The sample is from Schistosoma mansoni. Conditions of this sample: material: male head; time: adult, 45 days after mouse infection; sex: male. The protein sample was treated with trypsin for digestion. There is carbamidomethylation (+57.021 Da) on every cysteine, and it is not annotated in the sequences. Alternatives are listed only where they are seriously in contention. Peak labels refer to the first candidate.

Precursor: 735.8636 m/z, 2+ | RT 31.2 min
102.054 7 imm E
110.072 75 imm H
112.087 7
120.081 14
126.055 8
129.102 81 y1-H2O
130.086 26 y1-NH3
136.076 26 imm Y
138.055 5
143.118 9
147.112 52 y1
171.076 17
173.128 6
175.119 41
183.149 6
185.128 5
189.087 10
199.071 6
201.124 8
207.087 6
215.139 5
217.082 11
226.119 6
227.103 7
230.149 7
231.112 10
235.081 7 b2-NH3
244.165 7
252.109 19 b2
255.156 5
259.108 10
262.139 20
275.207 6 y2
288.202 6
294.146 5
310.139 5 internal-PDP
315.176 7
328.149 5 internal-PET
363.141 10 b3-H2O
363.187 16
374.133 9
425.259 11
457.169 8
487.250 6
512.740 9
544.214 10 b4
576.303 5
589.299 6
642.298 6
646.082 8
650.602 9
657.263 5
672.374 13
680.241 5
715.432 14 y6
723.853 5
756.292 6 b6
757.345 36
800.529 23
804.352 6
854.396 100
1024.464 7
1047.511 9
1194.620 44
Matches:
#1 HNEYPDPETLKK (90%)
Calculated mass: 1469.7151 Da
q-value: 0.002
Protein match: Putative endophilin B1 (A0A3Q0KS21)
Location: 182-193
Species: Schistosoma mansoni
Order not shown by the fragments: H1-N2, E3-Y4, P5-D6, P7-L10